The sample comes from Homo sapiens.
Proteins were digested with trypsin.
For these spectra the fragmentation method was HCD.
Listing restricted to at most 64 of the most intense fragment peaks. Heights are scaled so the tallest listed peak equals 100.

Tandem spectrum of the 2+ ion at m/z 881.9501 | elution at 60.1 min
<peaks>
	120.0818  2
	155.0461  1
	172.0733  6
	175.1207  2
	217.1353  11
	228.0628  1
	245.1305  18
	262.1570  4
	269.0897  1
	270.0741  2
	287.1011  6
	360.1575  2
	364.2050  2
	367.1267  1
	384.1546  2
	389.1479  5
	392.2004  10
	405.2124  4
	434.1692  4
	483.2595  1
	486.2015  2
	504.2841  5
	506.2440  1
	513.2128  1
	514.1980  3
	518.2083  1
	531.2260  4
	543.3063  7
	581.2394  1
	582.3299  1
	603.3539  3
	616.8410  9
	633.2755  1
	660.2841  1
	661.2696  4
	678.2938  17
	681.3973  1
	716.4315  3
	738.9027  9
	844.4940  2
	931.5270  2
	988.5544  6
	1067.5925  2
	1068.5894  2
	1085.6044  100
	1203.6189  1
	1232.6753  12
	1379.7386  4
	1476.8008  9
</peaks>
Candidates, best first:
1. NGDPFFPGSQLVVTQ(deam)R (high, 99%)
Chemical formula: C79H119N21O25
Theoretical neutral mass: 1761.8686 Da
Bonds covered: 13 of 15
Precursor neutral mass: 1761.886 Da
Peak assignments: 120.0818 = imm. F, 155.0461 = b2-NH3, 172.0733 = b2, 175.1207 = y1, 217.1353 = int. PF-CO, 245.1305 = int. PF, 269.0897 = b3-H2O, 270.0741 = b3-NH3, 287.1011 = b3, 360.1575 = int. DPF, 367.1267 = b4-NH3, 384.1546 = b4, 392.2004 = int. PFF, 405.2124 = y3, 483.2595 = int. PGSQL, 504.2841 = y4, 513.2128 = b5-H2O, 514.1980 = b5-NH3, 531.2260 = b5, 543.3063 = y10++, 582.3299 = int. PGSQLV, 603.3539 = y5, 616.8410 = y11++, 660.2841 = b6-H2O, 661.2696 = b6-NH3, 678.2938 = b6, 716.4315 = y6, 738.9027 = y13++, 844.4940 = y7, 931.5270 = y8, 988.5544 = y9, 1067.5925 = y10-H2O, 1068.5894 = y10-H2O M+1, 1085.6044 = y10, 1232.6753 = y11, 1379.7386 = y12, 1476.8008 = y13